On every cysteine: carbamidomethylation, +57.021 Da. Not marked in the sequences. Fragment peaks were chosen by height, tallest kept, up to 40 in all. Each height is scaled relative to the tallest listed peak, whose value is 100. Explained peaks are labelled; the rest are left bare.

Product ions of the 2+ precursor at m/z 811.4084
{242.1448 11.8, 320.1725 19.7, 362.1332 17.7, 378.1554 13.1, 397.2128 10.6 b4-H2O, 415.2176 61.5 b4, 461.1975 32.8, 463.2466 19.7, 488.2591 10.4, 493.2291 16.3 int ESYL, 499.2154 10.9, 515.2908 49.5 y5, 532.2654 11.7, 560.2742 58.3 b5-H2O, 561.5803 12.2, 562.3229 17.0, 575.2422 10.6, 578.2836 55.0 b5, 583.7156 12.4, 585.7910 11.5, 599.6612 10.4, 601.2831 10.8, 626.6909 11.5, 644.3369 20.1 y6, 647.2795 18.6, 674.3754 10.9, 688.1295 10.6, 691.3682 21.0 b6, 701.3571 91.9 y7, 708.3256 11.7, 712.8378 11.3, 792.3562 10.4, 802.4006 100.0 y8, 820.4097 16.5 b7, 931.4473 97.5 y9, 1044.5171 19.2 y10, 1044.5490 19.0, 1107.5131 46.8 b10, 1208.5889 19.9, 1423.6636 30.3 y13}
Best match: VVESYLETGEPVGSR, low; VVESYIETGEPVGSR, low
The I/L forms fit the peaks equally well.
Precursor neutral mass: 1620.802 Da

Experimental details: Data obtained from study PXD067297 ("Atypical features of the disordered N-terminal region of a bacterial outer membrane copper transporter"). The biological source of the sample is Caulobacter vibrioides NA1000. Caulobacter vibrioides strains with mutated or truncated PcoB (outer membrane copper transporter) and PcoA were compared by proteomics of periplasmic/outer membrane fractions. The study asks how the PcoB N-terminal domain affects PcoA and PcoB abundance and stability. Sample conditions: strain: NA1000; medium: PYE. Protease: trypsin. Measured on timsTOF Pro.